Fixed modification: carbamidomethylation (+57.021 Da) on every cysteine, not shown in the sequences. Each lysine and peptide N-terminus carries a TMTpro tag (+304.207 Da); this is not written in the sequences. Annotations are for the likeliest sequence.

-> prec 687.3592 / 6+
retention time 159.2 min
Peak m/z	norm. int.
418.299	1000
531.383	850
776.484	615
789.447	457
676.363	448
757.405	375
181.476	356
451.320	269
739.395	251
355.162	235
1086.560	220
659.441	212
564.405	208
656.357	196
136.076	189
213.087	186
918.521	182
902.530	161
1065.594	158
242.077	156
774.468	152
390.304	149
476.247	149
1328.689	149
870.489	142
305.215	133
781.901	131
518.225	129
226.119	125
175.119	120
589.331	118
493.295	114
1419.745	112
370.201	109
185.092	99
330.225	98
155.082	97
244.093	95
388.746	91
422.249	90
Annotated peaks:
  451.320 y1+
  564.405 y2+
  776.484 y4+
  388.746 y4++
  781.901 y10++
  418.299 b1+
  531.383 b2+
  659.441 b3+
  774.468 b4+
  918.521 b6+
  390.304 a1+
  185.092 int. PD-CO
  213.087 int. PD
  226.119 int. GAP
  244.093 int. QD
  305.215 whole tag
Sequences that fit:
#1 LLQDSGAPDGTLNIIHGQHDAVNFICDHPDIK	highly likely, 90%
Formula: C168[13C]14H286N46[15N]4O56S
Monoisotopic mass: 4118.1141 Da
Bond coverage: 9 of 31
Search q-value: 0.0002
Protein: Methylmalonate-semialdehyde/malonate-semialdehyde dehydrogenase [acylating], mitochondrial (Aldh6a1, Q9EQ20)
Residues the ladder does not order: S5-G6, A7-V22, N23-H28, P29-D30

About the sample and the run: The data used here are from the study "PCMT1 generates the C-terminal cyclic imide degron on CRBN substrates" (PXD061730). Organisms in this study: Homo sapiens and Mus musculus. Conditions of this sample: run type: fraction series; material: hippocampus; tmt channels: wild type and Crbn knockout mice (4 each); fraction: 10. For digestion, trypsin was used. Fragmentation by HCD; spectra measured on Orbitrap Eclipse.